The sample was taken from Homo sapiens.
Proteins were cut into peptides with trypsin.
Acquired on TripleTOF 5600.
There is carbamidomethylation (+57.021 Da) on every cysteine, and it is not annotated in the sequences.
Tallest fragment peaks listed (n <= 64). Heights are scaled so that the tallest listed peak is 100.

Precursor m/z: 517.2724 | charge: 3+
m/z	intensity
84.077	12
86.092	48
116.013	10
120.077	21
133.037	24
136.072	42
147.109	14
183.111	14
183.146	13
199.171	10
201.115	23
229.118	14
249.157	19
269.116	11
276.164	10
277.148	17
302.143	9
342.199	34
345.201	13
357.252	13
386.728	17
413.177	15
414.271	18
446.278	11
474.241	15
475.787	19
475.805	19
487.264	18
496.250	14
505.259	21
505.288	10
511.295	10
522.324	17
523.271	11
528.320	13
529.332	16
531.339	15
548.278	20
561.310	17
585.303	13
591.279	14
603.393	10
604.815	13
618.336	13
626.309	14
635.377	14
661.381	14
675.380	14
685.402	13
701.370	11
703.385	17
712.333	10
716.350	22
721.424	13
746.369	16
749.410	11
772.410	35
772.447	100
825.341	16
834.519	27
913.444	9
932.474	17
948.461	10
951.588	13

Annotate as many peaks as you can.
y3 357.252, y4 414.271, y5 528.320, y6 675.380, y7 772.447, y7^2 386.728, y8 932.474, y9^2 523.271, y10^2 604.815, b2 229.118, b3 342.199, b4 505.259, y5-NH3 511.295, b4-H2O 487.264

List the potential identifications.
EVIYICPFNGPIK (prob. 0.99)

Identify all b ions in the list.
b2, b3 and b4.